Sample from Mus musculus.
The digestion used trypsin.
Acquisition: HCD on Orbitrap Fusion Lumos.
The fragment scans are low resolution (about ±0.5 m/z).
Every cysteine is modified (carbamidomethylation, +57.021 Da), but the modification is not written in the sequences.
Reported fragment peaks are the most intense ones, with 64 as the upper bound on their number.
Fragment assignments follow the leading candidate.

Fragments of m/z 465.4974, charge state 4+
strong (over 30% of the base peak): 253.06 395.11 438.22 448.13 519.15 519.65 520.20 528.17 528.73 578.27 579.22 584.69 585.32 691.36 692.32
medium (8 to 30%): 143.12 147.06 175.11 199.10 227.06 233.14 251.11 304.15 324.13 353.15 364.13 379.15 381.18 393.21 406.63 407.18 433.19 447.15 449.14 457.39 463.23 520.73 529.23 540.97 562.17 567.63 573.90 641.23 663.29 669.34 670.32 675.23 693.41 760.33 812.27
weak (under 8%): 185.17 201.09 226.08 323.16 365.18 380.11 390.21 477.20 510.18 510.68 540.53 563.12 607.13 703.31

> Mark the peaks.
691.36: b6, 578.27: b5, 528.17: y8^2, 584.69: y9^2, 579.22: b5 isotope, 692.32: b6 isotope, 251.11: b2, 364.13: b3, 406.63: y6^2, 675.23: y5, 562.17: y4, 304.15: y2, 812.27: y6, 433.19: y3, 233.14: b2-H2O, 463.23: b4, 175.11: y1, 641.23: y10^2, 563.12: y4 isotope, 365.18: b3 isotope

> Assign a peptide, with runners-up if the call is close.
LHIVDLLQDHLEEER
Assignment confidence: 99%